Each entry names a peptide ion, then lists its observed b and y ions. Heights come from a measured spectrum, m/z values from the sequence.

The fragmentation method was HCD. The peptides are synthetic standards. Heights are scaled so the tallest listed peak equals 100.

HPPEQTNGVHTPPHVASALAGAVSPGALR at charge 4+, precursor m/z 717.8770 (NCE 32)
175.119;15% [y1],
235.119;21% [b2],
257.161;12% [y5^2],
416.262;8% [y4],
464.893;7% [b13^3],
510.580;26% [b14^3],
513.314;43% [y5],
543.602;22% [b15^3],
549.260;7% [b10^2],
567.281;32% [b16^3],
596.292;29% [b17^3],
599.784;9% [b11^2],
600.346;62% [y6],
619.971;25% [b18^3],
657.666;10% [b19^3],
696.836;19% [b13^2],
699.415;36% [y7],
700.352;18% [b21^3],
765.366;19% [b14^2],
770.452;20% [y8],
787.444;5% [y17^2],
814.900;5% [b15^2],
827.473;100% [y9],
835.970;6% [y18^2],
846.445;4% [y26^3],
850.419;11% [b16^2],
898.510;53% [y10],
929.453;9% [b18^2],
960.453;10% [b9],
985.995;4% [b19^2],
1011.595;16% [y11],
1050.025;5% [b21^2],
1082.632;4% [y12],
1085.543;7% [b22^2],
1169.664;9% [y13],
1178.593;4% [b24^2],
1198.560;6% [b11]

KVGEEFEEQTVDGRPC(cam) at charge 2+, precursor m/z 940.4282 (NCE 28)
179.048;3% [y1],
228.171;10% [b2],
276.101;36% [y2],
285.192;4% [b3],
414.235;11% [b4],
432.202;4% [y3],
489.224;100% [y4],
543.277;14% [b5],
604.251;31% [y5],
669.293;1% [y11^2],
690.346;10% [b6],
703.319;15% [y6],
733.814;1% [y12^2],
802.881;21% [b14^2],
804.367;29% [y7],
819.388;13% [b7],
826.846;2% [y14^2],
851.408;3% [b15^2],
876.381;5% [y15^2],
932.425;47% [y8],
948.431;13% [b8],
1061.468;29% [y9],
1076.490;8% [b9],
1177.537;4% [b10],
1190.511;25% [y10],
1276.606;6% [b11],
1337.579;26% [y11],
1391.633;22% [b12],
1466.622;15% [y12],
1595.664;4% [y13],
1604.755;4% [b14],
1652.686;29% [y14],
1751.754;8% [y15]

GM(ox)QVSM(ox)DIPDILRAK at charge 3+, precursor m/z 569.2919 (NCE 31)
147.113;4% [y1],
205.064;17% [b2],
300.713;2% [y5^2],
333.123;12% [b3],
374.251;1% [y3],
406.753;45% [y7^2],
432.191;12% [b4],
463.295;4% [y8^2],
487.335;6% [y4],
519.223;1% [b5],
520.809;1% [y9^2],
594.326;3% [y10^2],
600.419;13% [y5],
637.842;27% [y11^2],
687.376;11% [y12^2],
715.446;9% [y6],
751.406;20% [y13^2],
781.286;12% [b7],
812.499;100% [y7],
894.370;1% [b8],
925.583;5% [y8],
1040.610;4% [y9],
1274.677;4% [y11]

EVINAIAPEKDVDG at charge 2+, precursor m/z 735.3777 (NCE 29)
191.066;19% [y2],
229.118;61% [b2],
290.135;2% [y3],
342.202;15% [b3],
380.180;1% [y7^2],
405.162;1% [y4],
415.698;1% [y8^2],
456.245;11% [b4],
472.240;1% [y9^2],
527.282;55% [b5],
533.257;18% [y5],
590.814;6% [b11^2],
621.322;1% [y12^2],
662.299;3% [y6],
697.862;1% [b13^2],
711.404;7% [b7],
759.352;100% [y7],
830.389;83% [y8],
943.473;28% [y9],
1014.510;16% [y10],
1128.553;25% [y11],
1180.621;16% [b11],
1241.637;8% [y12],
1279.689;7% [b12]

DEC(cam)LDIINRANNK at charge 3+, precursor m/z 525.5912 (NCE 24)
147.113;3% [y1],
245.077;21% [b2],
358.694;2% [y6^2],
405.107;12% [b3],
415.236;6% [y7^2],
471.778;10% [y8^2],
529.291;37% [y9^2],
585.833;50% [y10^2],
665.848;100% [y11^2],
829.464;2% [y7]

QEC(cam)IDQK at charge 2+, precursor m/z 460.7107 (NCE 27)
147.113;61% [y1],
258.108;14% [b2],
275.171;58% [y2],
332.160;22% [y5^2],
390.198;100% [y3],
503.282;27% [y4],
663.313;61% [y5]

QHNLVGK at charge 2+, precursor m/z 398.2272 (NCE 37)
147.113;40% [y1],
204.134;100% [y2],
247.130;2% [b4^2],
266.125;18% [b2],
303.203;25% [y3],
334.198;3% [y6^2],
380.168;14% [b3],
416.287;7% [y4],
530.330;3% [y5]

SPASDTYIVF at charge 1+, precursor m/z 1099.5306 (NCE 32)
185.092;18% [b2],
256.129;52% [b3],
343.161;17% [b4],
458.188;74% [b5],
559.236;87% [b6],
722.299;100% [b7],
835.383;60% [b8]

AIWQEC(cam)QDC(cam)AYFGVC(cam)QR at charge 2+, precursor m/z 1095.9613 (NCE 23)
175.119;8% [y1],
185.128;2% [b2],
303.178;9% [y2],
371.208;7% [b3],
463.208;74% [y3],
499.266;10% [b4],
562.277;9% [y4],
619.298;75% [y5],
628.309;17% [b5],
766.366;84% [y6],
788.340;6% [b6],
846.832;2% [y13^2],
910.861;28% [y14^2],
916.398;7% [b7],
929.430;35% [y7],
1000.467;18% [y8],
1003.901;100% [y15^2],
1031.425;10% [b8],
1060.443;3% [y16^2],
1160.498;18% [y9],
1191.456;11% [b9],
1262.493;17% [b10],
1275.525;24% [y10],
1403.583;16% [y11],
1425.556;30% [b11],
1563.614;28% [y12],
1572.625;19% [b12],
1629.646;2% [b13],
1692.656;23% [y13],
1728.714;16% [b14]

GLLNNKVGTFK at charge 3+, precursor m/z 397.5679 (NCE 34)
147.113;55% [y1],
171.113;45% [b2],
284.197;3% [b3],
294.181;47% [y2],
340.211;5% [y6^2],
395.229;15% [y3],
397.232;23% [y7^2],
398.240;5% [b4],
452.250;99% [y4],
454.253;52% [y8^2],
510.795;43% [y9^2],
551.319;100% [y5],
679.414;43% [y6],
793.457;56% [y7],
907.500;35% [y8]

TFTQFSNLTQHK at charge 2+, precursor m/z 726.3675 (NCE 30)
147.113;10% [y1],
249.123;55% [b2],
284.172;29% [y2],
350.171;14% [b3],
412.230;12% [y3],
478.230;9% [b4],
487.756;9% [y8^2],
513.278;30% [y4],
551.786;8% [y9^2],
602.309;41% [y10^2],
625.298;4% [b5],
626.362;10% [y5],
675.844;7% [y11^2],
740.405;18% [y6],
827.437;83% [y7],
974.505;100% [y8],
1102.564;25% [y9],
1203.612;54% [y10]

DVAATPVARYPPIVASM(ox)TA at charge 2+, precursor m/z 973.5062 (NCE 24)
191.103;4% [y2],
215.103;11% [b2],
286.140;36% [b3],
338.138;22% [y3],
357.177;46% [b4],
425.170;40% [y4],
458.225;85% [b5],
496.207;44% [y5],
571.304;4% [b11^2],
595.276;36% [y6],
654.346;8% [b7],
676.372;11% [b13^2],
725.383;6% [b8],
725.906;14% [b14^2],
744.898;37% [y14^2],
761.425;20% [b15^2],
795.421;18% [y15^2],
804.941;14% [b16^2],
805.412;16% [y8],
830.940;7% [y16^2],
866.459;21% [y17^2],
878.459;16% [b17^2],
881.484;38% [b9],
902.465;88% [y9],
915.993;3% [y18^2],
928.982;23% [b18^2],
1044.547;100% [b10],
1065.529;20% [y10],
1141.600;14% [b11],
1221.630;9% [y11],
1292.667;11% [y12],
1351.737;30% [b13],
1450.805;35% [b14],
1488.788;30% [y14],
1521.842;14% [b15]

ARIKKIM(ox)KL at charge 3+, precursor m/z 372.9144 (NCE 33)
132.102;37% [y1],
228.146;73% [b2],
235.166;4% [b4^2],
260.197;44% [y2],
299.213;53% [b5^2],
341.230;22% [b3],
355.755;34% [b6^2],
388.757;16% [y6^2],
407.232;25% [y3],
429.273;11% [b7^2],
469.325;100% [b4],
493.321;19% [b8^2],
520.316;13% [y4],
597.419;64% [b5],
648.411;5% [y5],
710.504;22% [b6],
776.506;6% [y6],
857.539;4% [b7]